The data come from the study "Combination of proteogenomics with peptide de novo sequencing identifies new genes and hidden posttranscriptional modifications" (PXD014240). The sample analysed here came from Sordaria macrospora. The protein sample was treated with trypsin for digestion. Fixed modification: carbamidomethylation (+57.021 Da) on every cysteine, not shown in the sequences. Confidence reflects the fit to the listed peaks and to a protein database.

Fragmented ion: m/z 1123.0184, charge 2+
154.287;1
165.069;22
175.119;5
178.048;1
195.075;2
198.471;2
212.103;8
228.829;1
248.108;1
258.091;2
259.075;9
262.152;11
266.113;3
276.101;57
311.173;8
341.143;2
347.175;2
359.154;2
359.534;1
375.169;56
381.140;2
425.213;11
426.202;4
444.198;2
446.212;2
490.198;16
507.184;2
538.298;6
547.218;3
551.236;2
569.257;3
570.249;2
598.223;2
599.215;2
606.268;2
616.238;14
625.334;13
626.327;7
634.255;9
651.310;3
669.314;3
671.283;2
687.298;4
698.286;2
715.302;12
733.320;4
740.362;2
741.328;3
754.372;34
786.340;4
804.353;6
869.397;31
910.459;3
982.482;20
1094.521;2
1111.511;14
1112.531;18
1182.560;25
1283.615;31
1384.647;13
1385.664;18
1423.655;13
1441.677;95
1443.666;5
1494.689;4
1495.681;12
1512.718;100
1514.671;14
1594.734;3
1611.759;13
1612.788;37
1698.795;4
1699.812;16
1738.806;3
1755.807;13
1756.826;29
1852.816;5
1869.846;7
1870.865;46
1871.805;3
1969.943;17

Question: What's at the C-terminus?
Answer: Arginine, R.

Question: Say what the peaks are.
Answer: 175.12 y1+ +R; 262.15 y2+ +S; 425.21 y3+ +Y; 538.30 y4+ +L; 625.33 y5+ +S; 754.37 y6+ +E; 869.40 y7+ +D; 982.48 y8+ +I; 1182.56 y10+ +AE; 1283.62 y11+ +T; 1384.65 y12+ +T; 1441.68 y13+ +G; 1512.72 y14+ +A; 1870.87 y18+; 1969.94 y19+ +V; 276.10 b2+ +M[Oxidation]Q; 375.17 b3+ +V; 490.20 b4+ +D; 547.22 b5+ +G; 634.26 b6+ +S; 733.32 b7+ +V; 804.35 b8+ +A; 1423.66 y13-H2O+; 1495.68 y14-NH3+; 1738.81 y17-NH3+; 212.10 b2-CH4SO+; 258.09 b2-H2O+; 259.08 b2-NH3+; 311.17 b3-CH4SO+; 570.25 b6-CH4SO+; 616.24 b6-H2O+; 715.30 b7-H2O+; 786.34 b8-H2O+; 1756.83 b18-CH4SO+; 248.11 a2+; 347.18 a3+; 359.15 internal VDGS

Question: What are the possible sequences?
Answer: M[Oxidation]QVDGSVAGTTAEIDESLYSR, probability 99%

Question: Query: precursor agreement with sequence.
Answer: The m/z should be 1123.0181 in theory, so the error is +0.3 ppm.

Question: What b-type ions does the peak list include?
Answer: b2, b3, b4, b5, b6, b7 and b8.